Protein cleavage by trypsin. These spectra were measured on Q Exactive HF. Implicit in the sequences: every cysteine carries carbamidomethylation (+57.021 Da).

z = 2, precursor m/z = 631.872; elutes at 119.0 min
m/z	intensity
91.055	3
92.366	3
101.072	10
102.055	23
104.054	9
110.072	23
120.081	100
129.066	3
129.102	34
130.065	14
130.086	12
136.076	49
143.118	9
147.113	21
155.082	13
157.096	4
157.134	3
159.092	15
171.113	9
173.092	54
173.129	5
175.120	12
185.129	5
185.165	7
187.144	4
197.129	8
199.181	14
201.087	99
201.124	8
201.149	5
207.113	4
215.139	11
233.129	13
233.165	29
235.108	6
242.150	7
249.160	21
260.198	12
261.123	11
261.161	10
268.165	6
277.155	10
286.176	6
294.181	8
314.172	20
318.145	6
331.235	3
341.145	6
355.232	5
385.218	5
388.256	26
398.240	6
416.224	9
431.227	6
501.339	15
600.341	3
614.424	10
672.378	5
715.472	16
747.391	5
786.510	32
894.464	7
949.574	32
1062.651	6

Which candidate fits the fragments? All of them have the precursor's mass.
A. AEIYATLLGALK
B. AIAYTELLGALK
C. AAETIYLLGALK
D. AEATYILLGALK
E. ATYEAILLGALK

Candidate A. In terms of matched b and y ions, the counts are 12 for A, 7 for B, 6 for C, 8 for D and 7 for E.

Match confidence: 99%
Identified fragments: 101.072 -> int(GA-CO), 102.055 -> imm. E, 129.066 -> int(GA), 129.102 -> y1-H2O, 130.086 -> y1-NH3, 136.076 -> imm. Y, 143.118 -> int(LG-CO), 147.113 -> y1, 157.134 -> int(AL-CO), 171.113 -> int(LG), 173.092 -> a2, 185.129 -> int(AL), 187.144 -> int(TL-CO), 197.129 -> int(TL-H2O), 201.087 -> b2, 207.113 -> int(YA-CO), 215.139 -> int(TL), 235.108 -> int(YA), 242.150 -> int(LGA), 249.160 -> int(IY-CO), 260.198 -> y2, 277.155 -> int(IY), 286.176 -> a3, 314.172 -> b3, 331.235 -> y3, 355.232 -> int(LLGA), 388.256 -> y4, 501.339 -> y5, 614.424 -> y6, 715.472 -> y7, 786.510 -> y8, 949.574 -> y9, 1062.651 -> y10